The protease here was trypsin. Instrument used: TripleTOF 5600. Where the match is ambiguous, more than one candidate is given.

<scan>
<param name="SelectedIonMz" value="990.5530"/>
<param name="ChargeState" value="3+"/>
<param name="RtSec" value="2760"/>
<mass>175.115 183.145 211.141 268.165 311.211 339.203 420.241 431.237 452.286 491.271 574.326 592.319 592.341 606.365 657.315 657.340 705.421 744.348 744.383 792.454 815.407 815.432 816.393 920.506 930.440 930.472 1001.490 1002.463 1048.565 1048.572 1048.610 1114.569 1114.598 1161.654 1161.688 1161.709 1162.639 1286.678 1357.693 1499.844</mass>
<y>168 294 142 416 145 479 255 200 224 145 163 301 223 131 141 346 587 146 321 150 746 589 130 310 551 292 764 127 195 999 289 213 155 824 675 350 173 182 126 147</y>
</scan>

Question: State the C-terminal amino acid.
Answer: R (arginine).

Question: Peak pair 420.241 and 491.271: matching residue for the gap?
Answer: It works out to 71.030, which fits alanine (A) (residue mass 71.037).

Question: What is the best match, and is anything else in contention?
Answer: (+304.21)-DATISQQIPIGALATALAN(+0.98)ASPEQQR
Assignment confidence: near certain

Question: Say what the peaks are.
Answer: 339.203 = int QIP; 420.241 = b1; 431.237 = y3; 491.271 = b2; 574.326 = b3-H2O; 592.319 = b3; 657.340 = y5; 705.421 = b4; 744.383 = y6; 792.454 = b5; 815.407 = y7; 920.506 = b6; 930.440 = y8; 1001.490 = y9; 1048.565 = b7; 1114.569 = y10; 1161.654 = b8; 1357.693 = y13; 1499.844 = b12

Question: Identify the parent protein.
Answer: Polyadenylate-binding protein (Ahy_B10g103251, A0A444X3D0), residues 545 to 570.

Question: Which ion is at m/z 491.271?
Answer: The ion observed at m/z 491.271 is b2. It represents the first 2 residues (DA), charge 1+.

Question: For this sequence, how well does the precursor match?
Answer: The calculated m/z comes out at 990.5330, for an error of +20.2 ppm.